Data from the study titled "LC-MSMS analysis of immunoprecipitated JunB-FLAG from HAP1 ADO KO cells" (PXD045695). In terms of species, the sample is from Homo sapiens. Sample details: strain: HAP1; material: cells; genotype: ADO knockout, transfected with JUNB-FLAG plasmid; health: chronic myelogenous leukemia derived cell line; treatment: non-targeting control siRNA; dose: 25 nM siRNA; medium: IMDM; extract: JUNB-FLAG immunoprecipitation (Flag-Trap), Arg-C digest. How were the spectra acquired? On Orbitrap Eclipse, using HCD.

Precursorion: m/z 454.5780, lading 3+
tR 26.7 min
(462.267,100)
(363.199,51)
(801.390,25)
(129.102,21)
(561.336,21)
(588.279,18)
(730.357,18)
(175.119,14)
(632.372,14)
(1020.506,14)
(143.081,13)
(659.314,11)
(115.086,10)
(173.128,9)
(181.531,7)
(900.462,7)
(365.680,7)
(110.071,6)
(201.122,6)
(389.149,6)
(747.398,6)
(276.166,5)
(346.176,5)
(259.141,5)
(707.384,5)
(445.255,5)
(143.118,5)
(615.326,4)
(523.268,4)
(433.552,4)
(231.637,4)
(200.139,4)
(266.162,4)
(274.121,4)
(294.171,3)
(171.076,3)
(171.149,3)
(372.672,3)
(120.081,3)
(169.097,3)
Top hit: AAAKC[+57.0215]LDAVVSTR (0.99)
PTMs: carbamidomethylation on C5; Mass error: -0.8 ppm; Explained intensity: 72%; Source protein: Cullin-associated NEDD8-dissociated protein 1 (CAND1, Q86VP6); Protein's organism: Homo sapiens; Residues whose order the peaks leave open: A3-K4, C5-L6
What each peak is: 115.086 a(2), 143.081 b(2), 175.119 y(1), 200.139 AK internal, 231.637 y(4)++, 259.141 y(2)-NH3, 274.121 C[+57.0215]L internal, 276.166 y(2), 363.199 y(3), 365.680 b(7)++, 389.149 C[+57.0215]LD internal, 462.267 y(4), 561.336 y(5), 615.326 b(6), 632.372 y(6), 730.357 b(7), 747.398 y(7), 801.390 b(8), 900.462 b(9), 1020.506 y(9)